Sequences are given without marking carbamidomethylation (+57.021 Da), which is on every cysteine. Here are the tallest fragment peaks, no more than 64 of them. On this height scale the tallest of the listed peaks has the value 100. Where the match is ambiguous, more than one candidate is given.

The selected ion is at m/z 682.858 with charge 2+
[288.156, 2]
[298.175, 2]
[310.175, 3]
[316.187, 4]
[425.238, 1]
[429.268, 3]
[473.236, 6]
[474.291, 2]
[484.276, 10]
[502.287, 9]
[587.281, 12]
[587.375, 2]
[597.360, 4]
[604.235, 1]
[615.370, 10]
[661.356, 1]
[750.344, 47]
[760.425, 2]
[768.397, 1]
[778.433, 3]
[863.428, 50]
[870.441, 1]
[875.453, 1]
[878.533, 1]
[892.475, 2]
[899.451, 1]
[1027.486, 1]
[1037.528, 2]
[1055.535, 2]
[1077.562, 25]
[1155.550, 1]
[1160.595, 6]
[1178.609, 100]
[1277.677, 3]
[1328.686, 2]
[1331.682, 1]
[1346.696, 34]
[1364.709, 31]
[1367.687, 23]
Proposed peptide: SVTK(+86.04)IYNYYK 90%
Modified residues: hydroxyisobutyrylation on K4
Chemical formula: C65H97N13O19
Explained intensity: 83%
Backbone bonds with an ion: 8 of 9
Protein's organism: Mus musculus
Measured neutral mass: 1363.701 Da
Order not shown by the fragments: Y9-K10
Explained peaks:
y_2	310.175
y_3	473.236
y_4	587.281
y_5	750.344
y_6	863.428
y_7	1077.562
y_8	1178.609
y_9	1277.677
b_3	288.156
b_4	502.287
b_5	615.370
b_6	778.433
b_7	892.475
b_8	1055.535
y_8-H2O	1160.595
b_4-H2O	484.276
b_5-H2O	597.360
b_6-H2O	760.425
b_7-NH3	875.453
b_8-H2O	1037.528
a_4	474.291
a_5	587.375
precursor	1364.709
int. TK(+86.04)-H2O	298.175
int. TK(+86.04)	316.187
int. TK(+86.04)I	429.268
int. YNYY	604.235

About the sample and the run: The sample was prepared from Mus musculus. Cleavage enzyme: trypsin. The data come from timsTOF Pro. Where isotope peaks gave a fragment's charge, it was converted to its singly charged m/z.